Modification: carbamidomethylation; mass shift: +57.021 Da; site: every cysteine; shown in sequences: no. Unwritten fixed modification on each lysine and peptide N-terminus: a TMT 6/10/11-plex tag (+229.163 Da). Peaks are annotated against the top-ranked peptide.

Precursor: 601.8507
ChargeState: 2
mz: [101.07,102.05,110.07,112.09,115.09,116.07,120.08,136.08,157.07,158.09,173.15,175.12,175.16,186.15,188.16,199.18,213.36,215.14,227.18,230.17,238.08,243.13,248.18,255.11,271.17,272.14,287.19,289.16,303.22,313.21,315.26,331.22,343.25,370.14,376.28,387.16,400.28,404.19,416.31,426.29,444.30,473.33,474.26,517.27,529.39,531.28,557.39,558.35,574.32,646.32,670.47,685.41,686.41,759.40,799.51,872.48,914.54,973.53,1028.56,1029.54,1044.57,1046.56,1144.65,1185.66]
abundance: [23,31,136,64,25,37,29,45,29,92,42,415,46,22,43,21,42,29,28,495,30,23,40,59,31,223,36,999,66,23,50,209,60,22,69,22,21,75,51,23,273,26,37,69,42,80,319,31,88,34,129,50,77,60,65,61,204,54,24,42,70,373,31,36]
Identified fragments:
y(1) +R 175.12
y(2) +N 289.16
y(3) +D 404.19
y(5) +IE 646.32
y(6) +I 759.40
y(7) +I 872.48
b(1) +T 331.22
b(2) +I 444.30
b(3) +I 557.39
b(4) +I 670.47
b(5) +E 799.51
b(6) +D 914.54
y(1)-NH3 158.09
y(2)-NH3 272.14
y(3)-NH3 387.16
b(2)-H2O 426.29
a(1) 303.22
a(2) 416.31
a(3) 529.39
internal-II-CO 199.18
internal-IE-CO 215.14
internal-II 227.18
internal-IE 243.13
imm E 102.05
imm R-NH3 112.09
intact tag 230.17
Match: TIIIEDNR [0.99]
Formula: C49[13C]4H92N13[15N]O17; Measured neutral mass: 1201.687 Da; Order not shown by the fragments: none

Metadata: Sample: Homo sapiens. Sample conditions: material: esophageal biopsy; multiplexed: Barrett's esophagus, paired adjacent normal and non-Barrett's control biopsies. The peptides result from digestion with trypsin. Instrument = Q Exactive HF-X. Fragment peaks have been charge-reduced to 1+ wherever their charge could be determined.